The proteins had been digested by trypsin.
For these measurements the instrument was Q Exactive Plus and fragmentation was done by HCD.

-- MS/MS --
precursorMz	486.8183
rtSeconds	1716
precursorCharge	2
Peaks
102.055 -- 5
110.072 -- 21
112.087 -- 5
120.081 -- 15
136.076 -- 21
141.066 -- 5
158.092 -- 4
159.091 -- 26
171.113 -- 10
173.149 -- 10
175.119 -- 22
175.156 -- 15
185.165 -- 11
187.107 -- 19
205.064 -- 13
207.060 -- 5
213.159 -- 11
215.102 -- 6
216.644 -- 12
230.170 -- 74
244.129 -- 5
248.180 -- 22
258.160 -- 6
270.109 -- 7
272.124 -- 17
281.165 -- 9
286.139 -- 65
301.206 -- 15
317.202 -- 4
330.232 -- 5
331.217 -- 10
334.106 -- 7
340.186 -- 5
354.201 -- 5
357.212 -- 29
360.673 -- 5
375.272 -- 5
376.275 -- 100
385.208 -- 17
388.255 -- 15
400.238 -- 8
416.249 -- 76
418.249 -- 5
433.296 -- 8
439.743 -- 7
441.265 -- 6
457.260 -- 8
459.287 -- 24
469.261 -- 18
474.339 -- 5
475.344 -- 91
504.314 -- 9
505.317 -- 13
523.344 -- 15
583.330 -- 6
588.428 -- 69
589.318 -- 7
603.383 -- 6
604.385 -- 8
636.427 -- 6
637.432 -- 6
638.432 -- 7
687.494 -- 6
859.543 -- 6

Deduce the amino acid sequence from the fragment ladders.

Given a precursor m/z of 486.8183 and a charge of 2+, the neutral mass equals 971.622 Da.

y series, read from the C-terminus, starting from water plus a proton (19.018):
y1 376.275: +357.257 = K(+229.16)
y2 475.344: +99.069 = V
y3 588.428: +113.084 = L/I
y4 687.494: +99.066 = V
y6 859.543: +172.049 = a gap (could be D + G, in either order)
MH+ - last y ion: 113.09 = L/I

In the b series, reading runs from the N-terminus and begins at a proton (1.007):
b2 171.113: +170.106 = a gap (could be A + V, or G + L/I, in either order)
b3 286.139: +115.026 = D
b4 385.208: +99.069 = V
The last b ion falls 569.41 short of MH+ minus water, which corresponds to an unassigned stretch

Across the two ladders, b 171.113 to the complement of y 859.543: 57.02 = G

The sequence assigned to this spectrum is LGDVLVK[+229.1629], and its computed mass is 971.622 Da. The masses do not tell L from I, so that choice is not read from the ladders.

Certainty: 99%
Fragment ions: b2 at 171.113; intact tag at 230.170; internal GDV at 272.124; b3 at 286.139; a4 at 357.212; y1 at 376.275; b4 at 385.208; y2 at 475.344; y3 at 588.428; y4 at 687.494; y6 at 859.543